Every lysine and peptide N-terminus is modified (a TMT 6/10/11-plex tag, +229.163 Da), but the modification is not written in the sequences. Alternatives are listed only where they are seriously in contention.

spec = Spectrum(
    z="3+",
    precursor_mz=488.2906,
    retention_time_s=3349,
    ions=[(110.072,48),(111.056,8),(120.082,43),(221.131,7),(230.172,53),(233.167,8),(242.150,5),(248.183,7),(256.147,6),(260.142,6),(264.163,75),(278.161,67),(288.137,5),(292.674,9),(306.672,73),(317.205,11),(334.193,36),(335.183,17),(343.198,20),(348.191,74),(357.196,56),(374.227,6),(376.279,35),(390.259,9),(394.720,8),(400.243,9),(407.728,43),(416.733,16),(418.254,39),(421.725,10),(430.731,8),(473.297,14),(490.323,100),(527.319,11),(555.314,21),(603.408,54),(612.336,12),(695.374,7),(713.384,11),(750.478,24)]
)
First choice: STHGTFLNK
Posterior probability: 99%
Modifications: only the fixed ones | Calculated mass: 1461.8346 Da | Share of listed intensity explained: 74% | Cleavages seen: 8 of 8 | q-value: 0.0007 | Organism: Homo sapiens | Termini: one end was not made by the enzyme
Ion assignments:
m/z 110.072: imm(H)
m/z 120.082: imm(F)
m/z 230.172: whole tag
m/z 278.161: b3++
m/z 306.672: b4++
m/z 317.205: b1
m/z 348.191: b5-H2O++
m/z 357.196: b5++
m/z 376.279: y1
m/z 390.259: a2
m/z 400.243: b2-H2O
m/z 418.254: b2
m/z 421.725: b6-H2O++
m/z 430.731: b6++
m/z 473.297: y2-NH3
m/z 490.323: y2
m/z 527.319: a3
m/z 555.314: b3
m/z 603.408: y3
m/z 612.336: b4
m/z 695.374: b5-H2O
m/z 713.384: b5
m/z 750.478: y4

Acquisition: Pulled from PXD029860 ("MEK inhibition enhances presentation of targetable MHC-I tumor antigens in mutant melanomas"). In terms of species, the sample is from Homo sapiens. The protein sample was treated with trypsin for digestion. For these measurements the instrument was Orbitrap Exploris 480 and fragmentation was done by HCD.